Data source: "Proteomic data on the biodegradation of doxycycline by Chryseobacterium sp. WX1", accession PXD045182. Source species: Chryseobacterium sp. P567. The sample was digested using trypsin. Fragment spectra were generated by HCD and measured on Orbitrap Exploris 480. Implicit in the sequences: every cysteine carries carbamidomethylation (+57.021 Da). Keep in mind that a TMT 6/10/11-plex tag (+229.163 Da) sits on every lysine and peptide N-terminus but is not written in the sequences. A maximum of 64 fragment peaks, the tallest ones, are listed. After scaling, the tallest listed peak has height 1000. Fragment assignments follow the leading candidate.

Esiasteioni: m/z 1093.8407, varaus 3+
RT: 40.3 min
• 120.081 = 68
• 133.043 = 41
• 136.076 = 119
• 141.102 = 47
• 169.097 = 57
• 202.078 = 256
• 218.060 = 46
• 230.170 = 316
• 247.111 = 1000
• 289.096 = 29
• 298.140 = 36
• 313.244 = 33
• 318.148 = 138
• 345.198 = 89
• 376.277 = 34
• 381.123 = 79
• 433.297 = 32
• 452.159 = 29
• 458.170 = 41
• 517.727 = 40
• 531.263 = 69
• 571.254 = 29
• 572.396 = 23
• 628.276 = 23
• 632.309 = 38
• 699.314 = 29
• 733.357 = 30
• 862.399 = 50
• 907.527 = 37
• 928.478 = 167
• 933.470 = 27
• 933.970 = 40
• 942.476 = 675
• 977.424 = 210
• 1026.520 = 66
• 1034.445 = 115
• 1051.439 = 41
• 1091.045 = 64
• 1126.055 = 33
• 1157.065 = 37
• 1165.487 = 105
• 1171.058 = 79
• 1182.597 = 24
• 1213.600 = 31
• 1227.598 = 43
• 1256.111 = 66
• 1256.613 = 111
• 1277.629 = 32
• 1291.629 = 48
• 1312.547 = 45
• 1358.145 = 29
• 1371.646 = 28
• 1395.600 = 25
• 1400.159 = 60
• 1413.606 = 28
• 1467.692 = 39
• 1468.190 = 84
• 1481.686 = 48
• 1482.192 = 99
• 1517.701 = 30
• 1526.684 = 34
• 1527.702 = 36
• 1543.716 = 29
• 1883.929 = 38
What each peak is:
- y2 +PM, 247.111
- y3 +A, 318.148
- b1 +D, 345.198
- b3 +GE, 531.263
- b4 +T, 632.309
- b5 +T, 733.357
- b6 +E, 862.399
- b7 +D, 977.424
- b8 +G, 1034.445
- b9 +M, 1165.487
- b10 +F, 1312.547
- b11 +T, 1413.606
- b12 +L, 1526.684
- b13 +K, 1883.929
- b13^2+, 942.476
- b15^2+ +PA, 1026.520
- b16^2+ +E, 1091.045
- b17^2+ +C, 1171.058
- b18^2+ +L, 1227.598
- b19^2+ +G, 1256.111
- b20^2+ +A, 1291.629
- b21^2+ +C, 1371.646
- b22^2+ +G, 1400.159
- b23^2+ +Y, 1481.686
- b11-H2O, 1395.600
- b13-H2O^2+, 933.470
- int(PA-CO), 141.102
- int(PA), 169.097
- int(CG), 218.060
- int(GAC), 289.096
- int(PAE), 298.140
- int(CGY), 381.123
- int(ACGY), 452.159
- int(PAEC), 458.170
- int(PAECL), 571.254
- int(TLK), 572.396
- int(PAECLG), 628.276
- F immonium, 120.081
- C(cam) immonium, 133.043
- Y immonium, 136.076
- whole tag, 230.170
- b13-H2O^2+ isotope, 933.970
- b19^2+ isotope, 1256.613
- b23^2+ isotope, 1482.192
Top candidate: DGETTEDGMFTLKPAECLGACGYAPM 99%
PTMs: only the fixed ones
Formula: C134[13C]8H221N31[15N]2O47S4
Monoisotopic mass: 3278.5010 Da
Error: -0.2 ppm
Matched intensity: 81%
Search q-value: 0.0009
Precursor neutral mass: 3278.500 Da
Cleavage: one end was not made by the enzyme
Order not fixed by the main ion series: G2-E3, P14-A15, P25-M26